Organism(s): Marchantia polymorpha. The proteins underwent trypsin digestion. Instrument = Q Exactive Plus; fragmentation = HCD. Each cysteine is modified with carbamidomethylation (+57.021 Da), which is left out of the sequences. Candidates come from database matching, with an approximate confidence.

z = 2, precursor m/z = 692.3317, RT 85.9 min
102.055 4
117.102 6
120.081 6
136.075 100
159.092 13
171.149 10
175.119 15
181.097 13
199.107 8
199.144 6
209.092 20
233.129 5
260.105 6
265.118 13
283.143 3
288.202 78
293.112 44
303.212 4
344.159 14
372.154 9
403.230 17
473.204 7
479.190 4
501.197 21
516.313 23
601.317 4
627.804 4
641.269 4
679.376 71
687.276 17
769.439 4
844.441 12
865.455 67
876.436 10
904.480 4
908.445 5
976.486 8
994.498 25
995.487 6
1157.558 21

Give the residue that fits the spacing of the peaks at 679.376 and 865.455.
With a residue mass of 186.079, tryptophan (W) matches the gap of 186.079.

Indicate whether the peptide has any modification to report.
No.

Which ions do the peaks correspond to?
| m/z | ion |
|---|---|
| 175.119 | y1 |
| 288.202 | y2 |
| 403.230 | y3 |
| 516.313 | y4 |
| 679.376 | y5 |
| 865.455 | y6 |
| 994.498 | y7 |
| 1157.558 | y8 |
| 627.804 | y9^2+ |
| 976.486 | y7-H2O |
| 209.092 | b2-H2O |
| 372.154 | b3-H2O |
| 501.197 | b4-H2O |
| 687.276 | b5-H2O |
| 102.055 | a1 |
| 199.107 | a2 |
| 265.118 | YE-CO internal |
| 293.112 | YE internal |
| 479.190 | YEW internal |
| 136.075 | imm(Y) |
| 159.092 | imm(W) |

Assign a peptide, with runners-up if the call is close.
EPYEWYLDLR (prob. 99%)